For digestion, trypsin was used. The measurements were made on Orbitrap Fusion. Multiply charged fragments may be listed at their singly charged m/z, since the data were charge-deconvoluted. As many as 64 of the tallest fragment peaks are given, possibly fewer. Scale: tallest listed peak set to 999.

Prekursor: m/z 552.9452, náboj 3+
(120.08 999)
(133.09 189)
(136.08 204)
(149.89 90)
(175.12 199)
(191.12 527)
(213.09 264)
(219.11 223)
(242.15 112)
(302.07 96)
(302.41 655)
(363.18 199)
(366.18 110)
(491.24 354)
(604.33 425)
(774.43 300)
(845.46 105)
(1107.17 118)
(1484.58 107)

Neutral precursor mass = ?
Result 1655.814 Da; calc: (m/z − 1.00728) × 3.

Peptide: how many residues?
Peptide length = 15 residues.

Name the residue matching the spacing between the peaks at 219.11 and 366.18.
gap=147.07; residue=phenylalanine (F); residue mass=147.07

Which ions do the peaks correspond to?
immonium F = 120.08, immonium Y = 136.08, y1+ = 175.12, a2+ = 191.12, internal PD = 213.09, b2+ = 219.11, internal IQ = 242.15, y3+ = 363.18, b3+ = 366.18, y4+ = 491.24, y5+ = 604.33, y7+ = 774.43, y8+ = 845.46

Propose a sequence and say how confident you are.
AFFAPDYAGIIQGMR (secure, 99%)

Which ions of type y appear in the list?
y1, y3, y4, y5, y7 and y8.

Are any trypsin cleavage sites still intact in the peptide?
Zero.

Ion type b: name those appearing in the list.
b2 and b3.